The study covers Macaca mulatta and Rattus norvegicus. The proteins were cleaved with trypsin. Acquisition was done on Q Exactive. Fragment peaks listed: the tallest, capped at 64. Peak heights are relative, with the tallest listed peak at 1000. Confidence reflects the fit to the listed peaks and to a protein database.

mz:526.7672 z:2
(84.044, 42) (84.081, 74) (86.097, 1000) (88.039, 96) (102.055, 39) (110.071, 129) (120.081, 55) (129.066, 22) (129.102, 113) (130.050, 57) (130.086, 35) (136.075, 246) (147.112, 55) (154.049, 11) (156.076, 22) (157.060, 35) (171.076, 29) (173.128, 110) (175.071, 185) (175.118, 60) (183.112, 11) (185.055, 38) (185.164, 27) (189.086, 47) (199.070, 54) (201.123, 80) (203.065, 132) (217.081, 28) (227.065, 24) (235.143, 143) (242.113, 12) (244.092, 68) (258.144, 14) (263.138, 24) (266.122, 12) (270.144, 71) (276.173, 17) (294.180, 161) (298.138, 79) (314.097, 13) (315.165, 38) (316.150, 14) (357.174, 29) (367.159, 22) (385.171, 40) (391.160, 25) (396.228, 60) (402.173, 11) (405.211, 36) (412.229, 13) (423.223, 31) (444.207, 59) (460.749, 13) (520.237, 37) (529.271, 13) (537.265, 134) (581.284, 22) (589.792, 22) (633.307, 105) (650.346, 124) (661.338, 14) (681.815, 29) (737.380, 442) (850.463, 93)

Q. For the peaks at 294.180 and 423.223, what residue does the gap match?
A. Gap of 129.043 observed, consistent with residue mass 129.043 for glutamate (E).

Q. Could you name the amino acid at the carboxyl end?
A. K (lysine).

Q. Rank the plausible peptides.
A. DSLSINEFK [0.99]

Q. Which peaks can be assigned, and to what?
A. y1 147.112; y2 294.180; y3 423.223; y4 537.265; y5 650.346; y6 737.380; y7 850.463; b2 203.065; b3 316.150; y1-H2O 129.102; y1-NH3 130.086; y3-H2O 405.211; y4-NH3 520.237; b2-H2O 185.055; b3-H2O 298.138; b4-H2O 385.171; a1 88.039; a2 175.071; int. SL-CO 173.128; int. SL-H2O 183.112; int. SL 201.123; int. NE 244.092; int. SIN 315.165; int. INE 357.174; int. NEF 391.160; int. SINE 444.207; immonium E-H2O 84.044; immonium K-NH3 84.081; immonium L/I 86.097; immonium E 102.055; immonium F 120.081

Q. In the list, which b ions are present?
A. b2 and b3.

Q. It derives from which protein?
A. Protein S100-A13 (S100A13, G7MDR8, Macaca mulatta), residues 31 to 39; number of other genes with the same peptide: 1.

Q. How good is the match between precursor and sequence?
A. Referenced to the computed m/z of 526.7666, the error is +1.2 ppm.

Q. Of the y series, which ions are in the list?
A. y1, y2, y3, y4, y5, y6 and y7.